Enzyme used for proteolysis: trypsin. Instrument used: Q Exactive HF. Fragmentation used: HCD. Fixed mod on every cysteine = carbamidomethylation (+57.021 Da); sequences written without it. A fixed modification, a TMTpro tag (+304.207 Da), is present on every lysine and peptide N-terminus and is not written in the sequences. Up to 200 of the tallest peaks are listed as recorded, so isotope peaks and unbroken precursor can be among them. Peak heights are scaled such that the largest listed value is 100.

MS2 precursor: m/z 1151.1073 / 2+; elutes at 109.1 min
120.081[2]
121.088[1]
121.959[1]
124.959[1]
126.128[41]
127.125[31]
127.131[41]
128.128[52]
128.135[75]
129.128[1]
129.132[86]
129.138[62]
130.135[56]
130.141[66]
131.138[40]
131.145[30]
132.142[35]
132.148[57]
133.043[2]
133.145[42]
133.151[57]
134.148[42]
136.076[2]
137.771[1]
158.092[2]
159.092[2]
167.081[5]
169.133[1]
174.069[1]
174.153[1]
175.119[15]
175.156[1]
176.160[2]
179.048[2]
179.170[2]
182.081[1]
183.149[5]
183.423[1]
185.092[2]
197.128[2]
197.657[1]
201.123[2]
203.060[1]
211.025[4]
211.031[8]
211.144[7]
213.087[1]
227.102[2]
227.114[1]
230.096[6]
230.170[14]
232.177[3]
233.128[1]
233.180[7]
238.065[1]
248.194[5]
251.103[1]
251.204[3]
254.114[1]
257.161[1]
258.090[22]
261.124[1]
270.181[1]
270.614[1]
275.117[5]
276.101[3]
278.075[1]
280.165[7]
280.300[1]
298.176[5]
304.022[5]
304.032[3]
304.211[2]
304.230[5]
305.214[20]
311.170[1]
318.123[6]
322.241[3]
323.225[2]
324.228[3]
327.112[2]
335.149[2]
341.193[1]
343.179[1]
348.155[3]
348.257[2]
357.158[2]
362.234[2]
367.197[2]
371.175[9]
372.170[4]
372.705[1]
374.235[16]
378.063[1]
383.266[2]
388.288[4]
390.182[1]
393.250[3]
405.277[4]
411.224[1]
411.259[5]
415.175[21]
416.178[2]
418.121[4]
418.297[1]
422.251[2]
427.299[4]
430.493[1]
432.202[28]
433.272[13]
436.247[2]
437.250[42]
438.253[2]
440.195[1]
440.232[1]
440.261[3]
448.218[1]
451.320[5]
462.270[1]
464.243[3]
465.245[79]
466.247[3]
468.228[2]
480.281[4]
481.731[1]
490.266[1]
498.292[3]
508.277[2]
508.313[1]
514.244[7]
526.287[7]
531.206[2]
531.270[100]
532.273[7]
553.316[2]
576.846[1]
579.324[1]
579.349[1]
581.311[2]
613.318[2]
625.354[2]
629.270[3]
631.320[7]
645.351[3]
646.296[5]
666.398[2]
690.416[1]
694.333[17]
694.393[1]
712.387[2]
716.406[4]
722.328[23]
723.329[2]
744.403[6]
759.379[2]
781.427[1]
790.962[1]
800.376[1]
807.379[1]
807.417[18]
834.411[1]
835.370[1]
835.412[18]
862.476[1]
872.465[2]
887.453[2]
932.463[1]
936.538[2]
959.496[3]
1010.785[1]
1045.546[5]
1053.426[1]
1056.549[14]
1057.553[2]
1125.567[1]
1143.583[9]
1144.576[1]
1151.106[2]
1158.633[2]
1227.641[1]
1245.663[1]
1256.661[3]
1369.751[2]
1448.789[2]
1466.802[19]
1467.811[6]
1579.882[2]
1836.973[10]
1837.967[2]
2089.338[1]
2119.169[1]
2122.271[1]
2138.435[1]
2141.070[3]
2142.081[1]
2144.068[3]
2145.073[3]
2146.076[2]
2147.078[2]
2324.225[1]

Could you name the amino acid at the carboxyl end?
Arginine, i.e. R.

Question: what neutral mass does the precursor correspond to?
2300.200 Da, the result of (m/z minus 1.00728) times 2.

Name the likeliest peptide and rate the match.
CPCLPLLSPSLLDVPCR
P(correct): 99%

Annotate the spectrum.
  126.128 reporter
  127.125 reporter
  127.131 reporter
  128.128 reporter
  128.135 reporter
  129.128 reporter
  129.132 reporter
  129.138 reporter
  130.135 reporter
  130.141 reporter
  131.138 reporter
  131.145 reporter
  132.142 reporter
  132.148 reporter
  133.043 immonium C(cam)
  133.145 reporter
  133.151 reporter
  134.148 reporter
  158.092 y1-NH3
  167.081 SP-H2O internal
  169.133 VP-CO internal
  175.119 y1
  183.149 LP-CO internal
  185.092 SP internal
  197.128 VP internal
  201.123 LS internal
  211.144 LP internal
  230.096 PC-CO internal
  258.090 PC internal
  280.165 LSP-H2O internal
  298.176 LSP internal
  305.214 tag ion
  318.123 y2-NH3
  324.228 LPL internal
  335.149 y2
  357.158 VPC internal
  371.175 PCL internal
  411.259 PLLS internal
  415.175 y3-NH3
  416.178 y3-NH3 isotope
  432.202 y3
  437.250 a1
  438.253 a1 isotope
  465.245 b1
  466.247 b1 isotope
  468.228 PCLP internal
  508.313 PLLSP internal
  514.244 y4-NH3
  526.287 PSLLD internal
  531.270 y4
  532.273 y4 isotope
  581.311 PCLPL internal
  625.354 PSLLDV internal
  629.270 y5-NH3
  646.296 y5
  694.333 a3
  694.393 PCLPLL internal
  722.328 b3
  723.329 b3 isotope
  759.379 y6
  807.417 a4
  835.412 b4
  872.465 y7
  932.463 b5
  959.496 y8
  1045.546 b6
  1056.549 y9
  1057.553 y9 isotope
  1125.567 y10-H2O
  1143.583 y10
  1151.106 precursor(2+)
  1158.633 b7
  1245.663 b8
  1256.661 y11
  1369.751 y12
  1448.789 y13-H2O
  1466.802 y13
  1467.811 y13 isotope
  1579.882 y14
  1836.973 y16
  1837.967 y16 isotope

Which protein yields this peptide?
Glycogen debranching enzyme (Agl, A6HVA9), residues 1053 to 1069.

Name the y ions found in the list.
y1, y2, y3, y4, y5, y6, y7, y8, y9, y10, y11, y12, y13, y14 and y16.